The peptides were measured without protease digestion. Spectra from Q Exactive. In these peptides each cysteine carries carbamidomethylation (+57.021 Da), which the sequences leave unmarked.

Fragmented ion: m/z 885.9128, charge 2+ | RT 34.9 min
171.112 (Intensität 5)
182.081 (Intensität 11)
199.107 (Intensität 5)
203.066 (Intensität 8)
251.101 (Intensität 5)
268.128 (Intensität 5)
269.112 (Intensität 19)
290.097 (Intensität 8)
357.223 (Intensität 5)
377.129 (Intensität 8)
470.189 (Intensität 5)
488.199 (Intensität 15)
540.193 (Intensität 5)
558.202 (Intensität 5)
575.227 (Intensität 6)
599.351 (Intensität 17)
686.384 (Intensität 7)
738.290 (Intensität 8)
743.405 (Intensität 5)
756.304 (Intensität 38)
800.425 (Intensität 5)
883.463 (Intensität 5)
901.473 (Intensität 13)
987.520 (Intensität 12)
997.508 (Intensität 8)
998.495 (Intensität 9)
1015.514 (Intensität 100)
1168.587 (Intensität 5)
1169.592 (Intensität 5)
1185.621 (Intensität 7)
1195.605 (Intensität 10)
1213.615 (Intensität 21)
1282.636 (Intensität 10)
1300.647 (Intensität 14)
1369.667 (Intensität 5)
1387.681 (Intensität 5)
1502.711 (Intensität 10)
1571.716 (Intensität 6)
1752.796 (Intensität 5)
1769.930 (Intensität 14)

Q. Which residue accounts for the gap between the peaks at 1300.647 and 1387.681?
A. Between the peaks lies a gap of 87.034, matching serine (S), for which the residue mass is 87.032.

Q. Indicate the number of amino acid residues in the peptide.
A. Length: 17 residues.

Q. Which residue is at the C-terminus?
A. Y, tyrosine.

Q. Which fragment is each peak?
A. y1 +Y = 182.081; y2 +S = 269.112; y5 +SSD = 558.202; y7 +PT = 756.304; b3 +LSR = 357.223; b5 +LE = 599.351; b6 +S = 686.384; b7 +G = 743.405; b8 +G = 800.425; b9 +T = 901.473; b10 +N = 1015.514; b12 +PT = 1213.615; b13 +S = 1300.647; b14 +S = 1387.681; b15 +D = 1502.711; y2-H2O = 251.101; y5-H2O = 540.193; y7-H2O = 738.290; b9-H2O = 883.463; b10-H2O = 997.508; b10-NH3 = 998.495; b12-H2O = 1195.605; b13-H2O = 1282.636; b14-H2O = 1369.667; b16-H2O = 1571.716; a10 = 987.520; a12 = 1185.621; int(PT-CO) = 171.112; int(PT) = 199.107; int(SD) = 203.066; int(SSD) = 290.097; int(SSDS) = 377.129; int(PTSSD) = 488.199; int(PTSSDS) = 575.227

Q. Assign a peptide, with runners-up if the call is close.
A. LSRLESGGTNPTSSDSY
Chance of being right: 99%
Other candidates: none in contention

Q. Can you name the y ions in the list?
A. y1, y2, y5 and y7.

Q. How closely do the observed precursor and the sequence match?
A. The m/z calculates to 885.9107, so the error is +2.4 ppm.

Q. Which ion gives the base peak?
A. m/z 1015.514 is identified as b10, representing the first 10 residues (LSRLESGGTN), charge 1+.